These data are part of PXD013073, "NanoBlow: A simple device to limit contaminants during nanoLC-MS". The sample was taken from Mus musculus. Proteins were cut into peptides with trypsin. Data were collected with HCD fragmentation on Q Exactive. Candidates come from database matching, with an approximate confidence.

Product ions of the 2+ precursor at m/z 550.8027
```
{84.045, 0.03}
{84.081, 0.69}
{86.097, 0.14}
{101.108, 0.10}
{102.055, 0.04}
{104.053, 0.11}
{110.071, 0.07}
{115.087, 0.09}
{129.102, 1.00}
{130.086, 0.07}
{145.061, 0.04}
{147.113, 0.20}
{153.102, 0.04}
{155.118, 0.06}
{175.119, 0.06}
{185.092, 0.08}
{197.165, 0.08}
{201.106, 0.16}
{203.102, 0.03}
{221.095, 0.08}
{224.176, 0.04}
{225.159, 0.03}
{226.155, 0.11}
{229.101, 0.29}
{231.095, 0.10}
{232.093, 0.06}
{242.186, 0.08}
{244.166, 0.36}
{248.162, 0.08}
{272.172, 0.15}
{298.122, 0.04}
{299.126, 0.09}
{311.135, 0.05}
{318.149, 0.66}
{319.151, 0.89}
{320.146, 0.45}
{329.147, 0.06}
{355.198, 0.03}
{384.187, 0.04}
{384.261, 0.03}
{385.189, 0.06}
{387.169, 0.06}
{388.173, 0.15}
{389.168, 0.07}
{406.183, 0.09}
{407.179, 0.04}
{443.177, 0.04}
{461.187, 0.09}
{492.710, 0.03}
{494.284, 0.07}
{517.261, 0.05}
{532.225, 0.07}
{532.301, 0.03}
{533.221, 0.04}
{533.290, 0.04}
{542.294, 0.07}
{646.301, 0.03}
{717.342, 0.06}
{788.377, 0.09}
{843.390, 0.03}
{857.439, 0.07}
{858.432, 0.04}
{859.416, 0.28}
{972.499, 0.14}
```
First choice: KLAAAEGSEPK
How sure: 99%
Modifications: none | Monoisotopic mass: 1099.5873 Da | Share of listed intensity explained: 44% | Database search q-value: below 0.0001 | Precursor neutral mass: 1099.591 Da | Order not fixed by the main ion series: G7-E9
Fragment annotation: Imm-E-H2O = 84.045, Imm-K-NH3 = 84.081, Imm-L/I = 86.097, a1 = 101.108, Imm-E = 102.055, y1-H2O = 129.102, y1-NH3 = 130.086, y1 = 147.113, b2-H2O = 224.176, b2-NH3 = 225.159, y2-H2O = 226.155, b2 = 242.186, y2 = 244.166, int. AAEG = 329.147, y3-H2O = 355.198, b4 = 384.261, y5 = 517.261, y6 = 646.301, y7 = 717.342, y8 = 788.377, b9 = 857.439, y9 = 859.416, y10 = 972.499